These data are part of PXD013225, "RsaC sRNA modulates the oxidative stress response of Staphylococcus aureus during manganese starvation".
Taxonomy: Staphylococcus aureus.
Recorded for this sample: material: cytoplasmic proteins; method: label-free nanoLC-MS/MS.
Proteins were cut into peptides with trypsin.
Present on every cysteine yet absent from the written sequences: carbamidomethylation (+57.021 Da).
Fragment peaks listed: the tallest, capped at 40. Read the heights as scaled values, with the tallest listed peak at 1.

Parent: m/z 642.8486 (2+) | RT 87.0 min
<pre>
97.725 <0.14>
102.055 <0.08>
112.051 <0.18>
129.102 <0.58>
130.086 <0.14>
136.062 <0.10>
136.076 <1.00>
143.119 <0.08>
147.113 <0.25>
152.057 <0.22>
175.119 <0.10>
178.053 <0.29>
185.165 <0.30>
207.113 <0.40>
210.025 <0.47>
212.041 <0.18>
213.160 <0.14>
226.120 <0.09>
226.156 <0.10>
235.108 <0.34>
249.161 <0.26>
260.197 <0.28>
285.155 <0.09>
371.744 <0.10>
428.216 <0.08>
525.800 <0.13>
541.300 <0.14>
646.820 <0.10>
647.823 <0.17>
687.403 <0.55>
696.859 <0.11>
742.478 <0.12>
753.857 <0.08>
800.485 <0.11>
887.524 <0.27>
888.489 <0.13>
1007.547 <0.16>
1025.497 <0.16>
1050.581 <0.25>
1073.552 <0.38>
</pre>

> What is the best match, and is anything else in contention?
YAYSLPKSDIK - 0.99

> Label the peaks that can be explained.
- 129.102: y1-H2O
- 130.086: y1-NH3
- 136.076: imm. Y
- 147.113: y1
- 207.113: a2
- 226.156: int(PK)
- 235.108: b2
- 260.197: y2
- 428.216: int(PKSD)
- 525.800: y9++
- 541.300: int(PKSDI)
- 687.403: y6
- 800.485: y7
- 887.524: y8
- 1025.497: b9
- 1050.581: y9